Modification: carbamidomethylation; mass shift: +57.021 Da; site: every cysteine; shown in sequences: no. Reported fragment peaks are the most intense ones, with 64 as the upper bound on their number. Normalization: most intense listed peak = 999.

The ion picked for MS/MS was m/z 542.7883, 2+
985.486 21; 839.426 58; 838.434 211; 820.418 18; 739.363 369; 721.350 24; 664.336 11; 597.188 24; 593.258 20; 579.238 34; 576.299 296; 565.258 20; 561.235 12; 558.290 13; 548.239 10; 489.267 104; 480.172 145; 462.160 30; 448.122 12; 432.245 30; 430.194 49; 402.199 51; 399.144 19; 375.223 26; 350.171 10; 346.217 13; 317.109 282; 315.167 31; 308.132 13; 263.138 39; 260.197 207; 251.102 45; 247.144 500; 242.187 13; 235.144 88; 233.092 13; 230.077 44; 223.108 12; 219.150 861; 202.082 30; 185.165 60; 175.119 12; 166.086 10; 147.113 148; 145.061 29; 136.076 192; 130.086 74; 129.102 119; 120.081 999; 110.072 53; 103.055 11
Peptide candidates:
1. VFVYSGGDIK, probability 99%
Modifications: none | Calculated monoisotopic mass: 1083.5601 Da | Precursor mass error: +1.8 ppm | Matched intensity: 87% | Source protein: Peptidase T (pepT, S5ZNZ6) | Residues: 101-110 | Residues the ladder does not order: V1-F2
Annotated peaks: immonium F at 120.081, y1-H2O at 129.102, y1-NH3 at 130.086, immonium Y at 136.076, SG internal at 145.061, y1 at 147.113, SGG internal at 202.082, a2 at 219.150, YS-CO internal at 223.108, GGD internal at 230.077, YS-H2O internal at 233.092, VY-CO internal at 235.144, y2-H2O at 242.187, b2 at 247.144, YS internal at 251.102, y2 at 260.197, VY internal at 263.138, SGGD internal at 317.109, b3 at 346.217, VYS internal at 350.171, y3 at 375.223, y4 at 432.245, y5 at 489.267, y6-H2O at 558.290, y6 at 576.299, y7-H2O at 721.350, y7 at 739.363, y8-H2O at 820.418, y8 at 838.434

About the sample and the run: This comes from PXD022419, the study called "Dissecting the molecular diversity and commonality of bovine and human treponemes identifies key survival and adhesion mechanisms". The sample: organism: Treponema pedis; material: cell pellet. The sample was digested using trypsin. Instrument = Q Exactive.